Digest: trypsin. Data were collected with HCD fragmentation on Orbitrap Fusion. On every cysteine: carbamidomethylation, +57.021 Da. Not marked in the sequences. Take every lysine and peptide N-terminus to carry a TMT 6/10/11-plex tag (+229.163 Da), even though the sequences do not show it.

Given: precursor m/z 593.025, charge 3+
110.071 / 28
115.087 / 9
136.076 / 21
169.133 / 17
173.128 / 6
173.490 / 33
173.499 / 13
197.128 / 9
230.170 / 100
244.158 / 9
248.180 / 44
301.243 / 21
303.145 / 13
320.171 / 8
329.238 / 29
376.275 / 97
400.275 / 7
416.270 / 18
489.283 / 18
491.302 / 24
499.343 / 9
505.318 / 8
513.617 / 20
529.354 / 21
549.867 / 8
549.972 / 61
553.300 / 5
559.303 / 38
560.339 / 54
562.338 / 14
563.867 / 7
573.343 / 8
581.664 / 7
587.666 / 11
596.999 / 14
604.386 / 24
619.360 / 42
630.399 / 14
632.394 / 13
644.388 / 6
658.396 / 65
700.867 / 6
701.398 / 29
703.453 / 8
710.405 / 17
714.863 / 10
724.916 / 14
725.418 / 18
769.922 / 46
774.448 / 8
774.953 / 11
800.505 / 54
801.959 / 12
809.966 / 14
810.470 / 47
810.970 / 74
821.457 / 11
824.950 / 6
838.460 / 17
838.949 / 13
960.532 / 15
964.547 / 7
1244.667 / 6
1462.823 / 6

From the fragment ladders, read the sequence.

A neutral mass of 1776.053 Da follows from the precursor at m/z 593.025 with charge 3+.

y ladder from the C-terminus, baseline water + proton = 19.018:
y1 376.275: +357.257 = K(+229.16)
y2 491.302: +115.027 = D
y3 604.386: +113.084 = L/I
y4 703.453: +99.067 = V
y5 800.505: +97.052 = P
Intact peptide (MH+) less the final y ion: 976.56 = unidentified residues

From a start of one proton (1.007), the b ions read from the N-terminal end:
b1 329.238: +328.231 = V with the terminal +229.16
b2 416.270: +87.032 = S
b3 529.354: +113.084 = L/I
b4 658.396: +129.042 = E
b5 821.457: +163.061 = Y

Between the cleavages of b 821.457 and y 800.505, by the precursor mass: 156.11 = R

The spectrum matches VSLEYRPVIDK, whose calculated mass is 1776.055 Da. The steps do not tell L from I, so the letters chosen there are not shown by the ladders.

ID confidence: 0.99
Peak assignments:
136.08  immonium Y
230.17  intact tag
301.24  a1
329.24  b1
376.28  y1
416.27  b2
489.28  b6++
491.30  y2
529.35  b3
560.34  y7++
604.39  y3
630.40  a4
658.40  b4
701.40  b10++
703.45  y4
724.92  y10++
725.42  y10++ M+1
800.51  y5
821.46  b5
960.53  b6-NH3